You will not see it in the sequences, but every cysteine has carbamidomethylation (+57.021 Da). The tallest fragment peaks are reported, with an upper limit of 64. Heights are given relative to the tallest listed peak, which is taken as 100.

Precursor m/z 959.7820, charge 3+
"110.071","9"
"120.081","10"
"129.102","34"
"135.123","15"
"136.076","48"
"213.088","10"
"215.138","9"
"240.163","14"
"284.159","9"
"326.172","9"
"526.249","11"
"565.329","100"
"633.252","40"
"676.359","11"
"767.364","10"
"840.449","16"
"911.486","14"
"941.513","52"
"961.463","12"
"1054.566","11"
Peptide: AGDM[Oxidation]ELK[Label:13C(6)]PFSGEDYTCITFQPDLSK[Label:13C(6)]
Conf.: fairly confident, 90%
Modified residues: oxidation on M4, a heavy SILAC label on K7 and a heavy SILAC label on K25
Elemental formula: C113[13C]12H189N29O44S2
Calculated monoisotopic mass: 2876.3287 Da
Intensity explained: 66%
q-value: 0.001
Source protein: DNA topoisomerase 2-alpha (Top2a, Q01320)
Residues: 200-224
Organism: Mus musculus
Precursor neutral mass: 2876.324 Da
Fragment annotation: 120.081 [Imm-F], 135.123 [y1-H2O], 136.076 [Imm-Y], 215.138 [internal-IT], 240.163 [y2], 326.172 [internal-PDL], 565.329 [y5], 633.252 [b6], 676.359 [y6-NH3], 767.364 [b7], 840.449 [y7], 1054.566 [y9]

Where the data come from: Derived from Mus musculus. Conditions of this sample: material: embryonic stem cells; silac mix: Tet1 FLAG IP (light) vs empty vector IP (heavy). The proteins underwent trypsin digestion. Spectra were recorded on LTQ Orbitrap Velos using HCD fragmentation.